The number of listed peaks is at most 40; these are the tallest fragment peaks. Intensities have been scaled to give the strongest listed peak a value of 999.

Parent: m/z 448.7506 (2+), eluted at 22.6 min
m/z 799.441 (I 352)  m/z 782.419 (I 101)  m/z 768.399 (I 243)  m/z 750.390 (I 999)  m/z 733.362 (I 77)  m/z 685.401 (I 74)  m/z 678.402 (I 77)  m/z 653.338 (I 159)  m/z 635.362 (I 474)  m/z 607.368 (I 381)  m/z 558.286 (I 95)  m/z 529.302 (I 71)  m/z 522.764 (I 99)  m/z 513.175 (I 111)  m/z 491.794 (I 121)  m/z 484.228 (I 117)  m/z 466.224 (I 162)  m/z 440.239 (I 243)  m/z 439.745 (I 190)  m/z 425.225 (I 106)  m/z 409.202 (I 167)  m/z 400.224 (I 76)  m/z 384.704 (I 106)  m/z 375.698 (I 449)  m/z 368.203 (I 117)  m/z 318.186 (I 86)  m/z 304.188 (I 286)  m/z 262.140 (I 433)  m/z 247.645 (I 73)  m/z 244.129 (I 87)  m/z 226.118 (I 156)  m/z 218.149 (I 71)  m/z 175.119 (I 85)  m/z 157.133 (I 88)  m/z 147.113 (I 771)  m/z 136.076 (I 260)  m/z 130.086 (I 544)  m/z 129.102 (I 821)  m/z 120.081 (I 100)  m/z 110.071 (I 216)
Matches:
#1 PNRGPLDK [secure]
Monoisotopic mass: 895.4876 Da
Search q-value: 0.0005
Specificity: one end was not made by the enzyme
Order not fixed by the main ion series: P5-L6
Ion assignments: [(750.390, "b7"), (129.102, "y1-H2O"), (147.113, "y1"), (130.086, "y1-NH3"), (635.362, "b6"), (375.698, "b7++"), (262.140, "y2"), (607.368, "a6"), (799.441, "y7"), (440.239, "prec-NH3++"), (439.745, "prec-H2O++"), (368.203, "b3"), (425.225, "b4"), (782.419, "y7-NH3"), (244.129, "y2-H2O"), (318.186, "b6++"), (733.362, "b7-NH3"), (400.224, "y7++"), (685.401, "y6"), (529.302, "y5")]

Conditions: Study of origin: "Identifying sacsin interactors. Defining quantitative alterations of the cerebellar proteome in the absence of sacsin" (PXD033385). Species listed for the study: Homo sapiens and Mus musculus. Digestion was done with trypsin. Fragmentation = HCD.